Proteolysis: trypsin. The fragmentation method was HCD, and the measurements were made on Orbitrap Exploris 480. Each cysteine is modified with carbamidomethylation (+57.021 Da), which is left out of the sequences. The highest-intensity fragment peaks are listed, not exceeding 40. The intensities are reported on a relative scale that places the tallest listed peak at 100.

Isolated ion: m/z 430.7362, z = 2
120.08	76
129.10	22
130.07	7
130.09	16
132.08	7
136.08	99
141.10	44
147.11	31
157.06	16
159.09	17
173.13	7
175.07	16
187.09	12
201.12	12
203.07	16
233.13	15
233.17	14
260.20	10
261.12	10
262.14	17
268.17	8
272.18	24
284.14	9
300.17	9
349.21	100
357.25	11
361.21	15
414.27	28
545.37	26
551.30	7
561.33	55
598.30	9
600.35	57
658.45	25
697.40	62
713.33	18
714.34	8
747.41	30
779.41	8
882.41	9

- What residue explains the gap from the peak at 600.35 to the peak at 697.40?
  Gap: 97.05 | Match: proline (P) | Residue mass: 97.05

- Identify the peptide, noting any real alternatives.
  {"YPWGPLK": "99%"}

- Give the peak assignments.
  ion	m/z
y1+	147.11
y2+	260.20
y3+	357.25
y4+	414.27
y5+	600.35
y6+	697.40
y6++	349.21
b2+	261.12
y1-H2O+	129.10
y1-NH3+	130.09
a2+	233.13
int(GPL)	268.17
int(PW)	284.14
int(PWGPL)	551.30
immonium Y	136.08
immonium W	159.09

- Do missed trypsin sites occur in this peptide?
  Count: 0.

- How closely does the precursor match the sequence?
  The deviation from the calculated m/z of 430.7369 is -1.6 ppm.

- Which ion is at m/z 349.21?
  The peak at m/z 349.21 is y6++: the last 6 residues (PWGPLK), charge 2+.